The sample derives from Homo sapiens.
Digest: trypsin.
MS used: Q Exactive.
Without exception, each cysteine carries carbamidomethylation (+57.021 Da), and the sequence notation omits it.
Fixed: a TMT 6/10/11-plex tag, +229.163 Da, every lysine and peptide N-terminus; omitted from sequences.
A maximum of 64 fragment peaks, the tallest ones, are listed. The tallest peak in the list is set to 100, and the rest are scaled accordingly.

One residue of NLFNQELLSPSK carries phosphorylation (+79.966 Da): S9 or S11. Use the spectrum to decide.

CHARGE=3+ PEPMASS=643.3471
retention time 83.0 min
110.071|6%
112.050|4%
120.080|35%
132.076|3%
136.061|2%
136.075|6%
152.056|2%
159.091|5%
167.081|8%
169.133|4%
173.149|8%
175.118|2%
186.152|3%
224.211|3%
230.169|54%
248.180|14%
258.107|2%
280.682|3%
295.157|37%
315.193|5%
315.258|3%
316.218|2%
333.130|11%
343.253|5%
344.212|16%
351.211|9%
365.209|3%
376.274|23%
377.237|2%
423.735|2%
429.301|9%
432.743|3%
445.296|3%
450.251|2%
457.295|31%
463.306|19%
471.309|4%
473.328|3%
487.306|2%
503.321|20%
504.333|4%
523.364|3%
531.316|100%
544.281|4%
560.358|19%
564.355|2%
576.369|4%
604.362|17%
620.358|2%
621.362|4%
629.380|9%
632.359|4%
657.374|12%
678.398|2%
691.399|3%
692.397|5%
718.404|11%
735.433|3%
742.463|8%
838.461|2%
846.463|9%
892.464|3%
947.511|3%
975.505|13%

It is on S9, making the peptide NLFNQELLS(+79.97)PSK. There is a fit between y3++ at 280.682, y2 at 463.306 and y3 at 560.358 and S9, and none between y3++ at 280.682, y2 at 463.306 and y3 at 560.358 and S11.

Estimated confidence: 0.99
Peak identities:
- y1 +K, 376.274
- y2 +S, 463.306
- y3 +P, 560.358
- y3++, 280.682
- b1 +N, 344.212
- b2 +L, 457.295
- b3 +F, 604.362
- b4 +N, 718.404
- b5 +Q, 846.463
- b6 +E, 975.505
- y2-H2O, 445.296
- y4-H3PO4, 629.380
- y4-H3PO4++, 315.193
- y5-H3PO4, 742.463
- a1, 316.218
- a2, 429.301
- a3, 576.369
- a6, 947.511
- imm. F, 120.080
- tag ion, 230.169